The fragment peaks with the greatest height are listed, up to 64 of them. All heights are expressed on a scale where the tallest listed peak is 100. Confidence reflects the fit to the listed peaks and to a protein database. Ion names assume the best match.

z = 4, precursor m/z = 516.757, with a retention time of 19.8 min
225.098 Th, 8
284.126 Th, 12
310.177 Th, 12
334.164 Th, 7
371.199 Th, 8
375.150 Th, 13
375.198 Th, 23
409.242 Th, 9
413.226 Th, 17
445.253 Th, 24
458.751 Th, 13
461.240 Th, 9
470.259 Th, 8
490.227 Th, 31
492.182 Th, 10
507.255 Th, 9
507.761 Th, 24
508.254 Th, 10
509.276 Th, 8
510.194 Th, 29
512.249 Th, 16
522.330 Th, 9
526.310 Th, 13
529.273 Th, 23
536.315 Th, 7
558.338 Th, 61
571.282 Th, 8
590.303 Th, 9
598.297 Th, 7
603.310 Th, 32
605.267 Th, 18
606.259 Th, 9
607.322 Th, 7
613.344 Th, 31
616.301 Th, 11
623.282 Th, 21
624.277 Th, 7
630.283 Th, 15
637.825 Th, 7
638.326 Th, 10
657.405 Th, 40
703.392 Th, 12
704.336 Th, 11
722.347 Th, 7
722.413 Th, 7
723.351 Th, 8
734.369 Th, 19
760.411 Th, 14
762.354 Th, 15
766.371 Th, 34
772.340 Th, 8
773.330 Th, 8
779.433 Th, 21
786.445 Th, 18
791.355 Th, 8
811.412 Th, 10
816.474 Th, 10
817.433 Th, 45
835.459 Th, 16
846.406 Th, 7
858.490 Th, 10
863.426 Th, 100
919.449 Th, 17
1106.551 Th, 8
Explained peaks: y(3) = 375.20, y(4) = 490.23, y(5) = 603.31, y(6) = 766.37, y(7) = 863.43, y(9) = 1106.55, y(11)²⁺ = 637.83, b(4) = 529.27, y(7)-NH3 = 846.41, b(6)-H2O = 772.34, b(6)-NH3 = 773.33, p-H2O⁴⁺ = 512.25, internal-PAD = 284.13, internal-PADKP = 509.28, y(11)²⁺ iso1 = 638.33
Matches:
  KREDC(pam)SPADKPYIDEAR (0.99)
Elemental formula: C86H138N26O31S
Explained intensity: 31%
Protein's organism: Homo sapiens
Stretches of unproven order: K1-D4, C5-S6, P7-A8, D9-K10, E15-R17
Another precursor seems to contribute: SSAEVIAQAR [z=2] - b(4) = 375.15, y(4) = 445.25, y(5) = 558.34, y(6) = 657.41, y(7) = 786.45

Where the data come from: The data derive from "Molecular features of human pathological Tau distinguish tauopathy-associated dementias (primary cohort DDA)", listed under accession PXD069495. The sample originates from Homo sapiens. Sample details: material: cerebral cortex; clinical group: chronic traumatic encephalopathy; extract: sarkosyl-insoluble fraction. The peptides come from proteins digested with trypsin. The measurements were made on timsTOF Pro.